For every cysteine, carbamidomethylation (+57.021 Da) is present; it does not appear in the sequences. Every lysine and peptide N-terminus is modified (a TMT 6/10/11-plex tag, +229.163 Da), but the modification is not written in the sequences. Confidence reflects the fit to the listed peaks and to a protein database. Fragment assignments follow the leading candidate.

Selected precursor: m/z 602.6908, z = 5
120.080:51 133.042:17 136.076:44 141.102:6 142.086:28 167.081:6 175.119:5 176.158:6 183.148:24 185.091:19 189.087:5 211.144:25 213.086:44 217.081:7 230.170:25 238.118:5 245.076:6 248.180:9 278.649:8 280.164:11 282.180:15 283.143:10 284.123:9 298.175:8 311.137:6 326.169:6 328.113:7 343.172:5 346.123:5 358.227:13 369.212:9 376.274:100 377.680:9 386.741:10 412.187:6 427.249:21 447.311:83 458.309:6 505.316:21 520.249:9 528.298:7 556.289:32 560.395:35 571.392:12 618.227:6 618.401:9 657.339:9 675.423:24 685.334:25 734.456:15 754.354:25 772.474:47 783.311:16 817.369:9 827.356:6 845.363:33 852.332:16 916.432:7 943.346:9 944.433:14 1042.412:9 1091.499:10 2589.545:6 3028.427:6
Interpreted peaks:
  376.274 y1
  447.311 y2
  560.395 y3
  675.423 y4
  772.474 y5
  386.741 y5^2
  358.227 b2
  783.311 b5
  943.346 b6
  1042.412 b7
  427.249 b3-98
  556.289 b4-98
  685.334 b5-98
  845.363 b6-98
  944.433 b7-98
  1091.499 b8-98
  167.081 internal-SP-18
  183.148 internal-PL-28
  185.091 internal-SP
  189.087 internal-TD-28
  211.144 internal-PL
  213.086 internal-PD
  217.081 internal-TD
  245.076 internal-DE
  280.164 internal-SPL-18
  282.180 internal-PLA
  283.143 internal-FY-28
  284.123 internal-APD
  298.175 internal-SPL
  311.137 internal-FY
  326.169 internal-PDL
  328.113 internal-TDE-18
  346.123 internal-TDE
  369.212 internal-ASPL
  412.187 internal-FYT
  120.080 Imm-F
  133.042 Imm-C(cam)
  136.076 Imm-Y
  230.170 tag ion
Assignment: AGS[Phospho]EECVFYTDETASPLAPDLAK (confidence 0.99)
Mods: phosphorylation on S3
Formula: C123[13C]8H204N27[15N]2O47PS
Calculated monoisotopic mass: 3008.4132 Da
Precursor mass error: +1.5 ppm
Explained intensity: 77%
From protein: Protein MTSS 2 (MTSS2, Q765P7)
Species: Homo sapiens
Order not shown by the fragments: A1-G2, S3-E5, F8-A18

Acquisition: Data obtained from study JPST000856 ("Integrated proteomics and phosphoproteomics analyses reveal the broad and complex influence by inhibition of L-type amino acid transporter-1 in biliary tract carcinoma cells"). Sample: Homo sapiens. Recorded for this sample: strain: KKU-213; material: biliary tract cancer cells; extract: IMAC phosphopeptide enrichment. The digest was prepared with trypsin. Instrument for these spectra: Q Exactive.